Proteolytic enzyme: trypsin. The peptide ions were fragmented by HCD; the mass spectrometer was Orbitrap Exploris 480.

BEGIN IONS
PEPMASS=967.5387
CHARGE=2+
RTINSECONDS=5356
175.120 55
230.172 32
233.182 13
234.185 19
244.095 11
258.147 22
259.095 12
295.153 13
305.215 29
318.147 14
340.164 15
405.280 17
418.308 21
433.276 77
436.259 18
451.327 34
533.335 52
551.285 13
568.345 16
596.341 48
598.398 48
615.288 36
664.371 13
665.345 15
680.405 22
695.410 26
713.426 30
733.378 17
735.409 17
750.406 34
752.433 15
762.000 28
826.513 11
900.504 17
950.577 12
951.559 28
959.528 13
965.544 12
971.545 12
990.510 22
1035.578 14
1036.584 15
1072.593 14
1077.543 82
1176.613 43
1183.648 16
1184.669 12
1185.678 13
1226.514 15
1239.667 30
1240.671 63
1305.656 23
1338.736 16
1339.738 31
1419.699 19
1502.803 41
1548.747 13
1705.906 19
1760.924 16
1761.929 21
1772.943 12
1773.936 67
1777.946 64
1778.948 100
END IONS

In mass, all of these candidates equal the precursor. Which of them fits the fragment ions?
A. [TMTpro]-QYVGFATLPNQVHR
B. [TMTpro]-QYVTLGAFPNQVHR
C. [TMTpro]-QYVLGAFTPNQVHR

Answer: A
How many b and y ions match? 10 for A, 8 for B and 8 for C.

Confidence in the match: confident
Fragment assignments: y1 (175.120); y6 (750.406); y9 (1035.578); y11 (1239.667); y12 (1338.736); b1 (433.276); b2 (596.341); b3 (695.410); b4 (752.433); b8 (1184.669); y2-NH3 (295.153); y6-NH3 (733.378); b4-NH3 (735.409); a1 (405.280); a2 (568.345); int. PNQ (340.164); whole tag (305.215); y9 13C (1036.584); b8 13C (1185.678)